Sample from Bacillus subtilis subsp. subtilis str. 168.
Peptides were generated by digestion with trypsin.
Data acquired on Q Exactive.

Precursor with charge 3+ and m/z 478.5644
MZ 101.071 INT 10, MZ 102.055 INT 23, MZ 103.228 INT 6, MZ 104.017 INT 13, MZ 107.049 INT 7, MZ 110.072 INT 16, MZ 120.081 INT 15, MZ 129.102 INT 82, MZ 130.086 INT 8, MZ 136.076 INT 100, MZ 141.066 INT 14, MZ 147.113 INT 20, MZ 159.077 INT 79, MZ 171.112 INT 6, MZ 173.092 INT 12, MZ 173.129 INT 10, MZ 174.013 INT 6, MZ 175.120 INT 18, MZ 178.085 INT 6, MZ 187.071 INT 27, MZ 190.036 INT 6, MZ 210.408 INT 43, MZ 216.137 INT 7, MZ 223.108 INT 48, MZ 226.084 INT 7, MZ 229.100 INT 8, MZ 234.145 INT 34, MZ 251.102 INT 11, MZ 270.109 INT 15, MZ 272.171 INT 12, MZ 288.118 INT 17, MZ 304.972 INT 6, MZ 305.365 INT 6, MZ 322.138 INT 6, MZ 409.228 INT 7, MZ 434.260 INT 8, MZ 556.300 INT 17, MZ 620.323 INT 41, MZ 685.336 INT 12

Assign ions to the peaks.
imm Y 136.076
y(1)-H2O 129.102
a(2) 223.108
y(6) 620.323
y(2) 234.145
imm E 102.055
y(1) 147.113
int AES 288.118
int AES-H2O 270.109
b(2) 251.102
y(1)-NH3 130.086
y(4) 434.260
y(2)-H2O 216.137
b(3) 322.138

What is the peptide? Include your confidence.
SYAESYLGETVSK (confidence 99%)